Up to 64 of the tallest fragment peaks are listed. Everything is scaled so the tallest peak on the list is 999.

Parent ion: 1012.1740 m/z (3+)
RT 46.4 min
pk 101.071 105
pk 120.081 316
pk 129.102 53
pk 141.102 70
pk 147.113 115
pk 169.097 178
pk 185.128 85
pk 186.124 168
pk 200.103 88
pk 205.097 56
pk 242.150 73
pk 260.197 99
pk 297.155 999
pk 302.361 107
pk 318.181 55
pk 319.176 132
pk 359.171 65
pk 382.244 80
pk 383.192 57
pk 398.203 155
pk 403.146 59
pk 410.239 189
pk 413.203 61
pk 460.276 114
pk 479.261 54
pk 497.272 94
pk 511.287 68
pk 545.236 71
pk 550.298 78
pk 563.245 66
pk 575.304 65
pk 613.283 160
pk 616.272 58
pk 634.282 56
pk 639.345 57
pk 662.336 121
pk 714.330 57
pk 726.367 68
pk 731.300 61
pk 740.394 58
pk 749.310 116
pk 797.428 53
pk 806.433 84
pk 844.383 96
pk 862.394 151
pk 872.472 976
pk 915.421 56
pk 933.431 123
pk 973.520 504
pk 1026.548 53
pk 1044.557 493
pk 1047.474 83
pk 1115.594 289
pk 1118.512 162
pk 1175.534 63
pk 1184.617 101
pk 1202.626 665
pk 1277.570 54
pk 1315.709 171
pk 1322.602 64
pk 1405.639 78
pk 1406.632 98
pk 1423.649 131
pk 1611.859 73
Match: AAGFTDADLANAGFTPAQISAATPLSDAEIK
Chance of being right: 0.99
Mods: none | Backbone bonds with an ion: 22 of 30
Annotation: int PAQ = 297.155, y8 = 872.472, y12 = 1202.626, y9 = 973.520, y10 = 1044.557, Imm-F = 120.081, y11 = 1115.594, int PAQI = 410.239, int PA = 169.097, y13 = 1315.709, b12 = 1118.512, int PLSDAE = 613.283, int TPAQ = 398.203, b9 = 862.394, b15 = 1423.649, b10 = 933.431, y6 = 662.336, b8 = 749.310, y1 = 147.113, y4 = 460.276, Imm-Q = 101.071, y12-H2O = 1184.617, y2 = 260.197, b15-NH3 = 1406.632, b9-H2O = 844.383, int PAQIS = 497.272, b3 = 200.103, int LA = 185.128, y16++ = 806.433, b11 = 1047.474, b15-H2O = 1405.639, int QI = 242.150, y16 = 1611.859, b6-H2O = 545.236, int PA-CO = 141.102, b6 = 563.245, y5 = 575.304, b14 = 1322.602, b13 = 1175.534, int PLSD = 413.203, b8-H2O = 731.300, int TDAD = 403.146, b7-H2O = 616.272, int GF = 205.097, b10-H2O = 915.421, b7 = 634.282, y1-H2O = 129.102, y16-H2O++ = 797.428, y10-H2O = 1026.548

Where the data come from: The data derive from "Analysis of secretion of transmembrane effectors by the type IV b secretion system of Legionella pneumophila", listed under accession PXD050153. Taxon: Legionella pneumophila. Digest: trypsin. Instrument: Q Exactive; fragmentation: HCD.